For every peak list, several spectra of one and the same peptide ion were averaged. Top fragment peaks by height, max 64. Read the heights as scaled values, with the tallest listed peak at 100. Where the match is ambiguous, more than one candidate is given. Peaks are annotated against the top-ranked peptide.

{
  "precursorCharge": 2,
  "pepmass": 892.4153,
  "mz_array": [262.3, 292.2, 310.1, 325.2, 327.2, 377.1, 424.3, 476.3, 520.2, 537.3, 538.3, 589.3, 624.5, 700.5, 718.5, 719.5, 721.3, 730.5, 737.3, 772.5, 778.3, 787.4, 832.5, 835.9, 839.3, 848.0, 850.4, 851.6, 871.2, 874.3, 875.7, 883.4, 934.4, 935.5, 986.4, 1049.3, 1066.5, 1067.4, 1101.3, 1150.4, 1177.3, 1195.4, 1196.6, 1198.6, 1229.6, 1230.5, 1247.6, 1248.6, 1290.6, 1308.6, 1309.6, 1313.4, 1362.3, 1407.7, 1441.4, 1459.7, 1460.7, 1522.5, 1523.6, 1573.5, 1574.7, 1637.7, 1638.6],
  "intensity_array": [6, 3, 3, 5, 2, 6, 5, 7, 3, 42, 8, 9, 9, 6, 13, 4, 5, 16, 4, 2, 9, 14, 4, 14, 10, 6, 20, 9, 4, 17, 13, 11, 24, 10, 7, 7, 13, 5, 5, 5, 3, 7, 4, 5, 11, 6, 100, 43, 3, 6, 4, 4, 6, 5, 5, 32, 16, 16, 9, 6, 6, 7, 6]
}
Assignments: [(262.3, "y2"), (325.2, "b3"), (377.1, "y3"), (476.3, "y4"), (520.2, "b5-NH3"), (537.3, "b5"), (538.3, "b5 M+1"), (589.3, "y5"), (624.5, "y11 2+"), (700.5, "y6-H2O"), (718.5, "y6 or b7-NH3"), (721.3, "y13-H2O 2+"), (730.5, "y13 2+"), (778.3, "y14-H2O 2+"), (787.4, "y14 2+"), (832.5, "b8-H2O"), (835.9, "y15 2+"), (850.4, "b8"), (851.6, "b8 M+1"), (883.4, "precursor-H2O 2+"), (934.4, "y8 or b9-NH3"), (1066.5, "b10"), (1067.4, "b10 M+1"), (1150.4, "y10"), (1195.4, "b11"), (1196.6, "b11 M+1"), (1229.6, "y11-H2O"), (1247.6, "y11"), (1248.6, "y11 M+1"), (1290.6, "b12-H2O"), (1308.6, "b12"), (1309.6, "b12 M+1"), (1407.7, "b13"), (1459.7, "y13"), (1460.7, "y13 M+1"), (1637.7, "b15"), (1638.6, "b15 M+1")]
Peptide candidates:
* LPNPDPTDTDEIVDDK (99%)
Modified residues: none; Calculated mass: 1782.8160 Da; Explained intensity: 75%; Order not fixed by the main ion series: P4-D5, T7-D8, T9-D10

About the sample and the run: The sample analysed here came from Schizosaccharomyces pombe. Fragmentation mode: CID. Fragment tolerance: 0.5 m/z.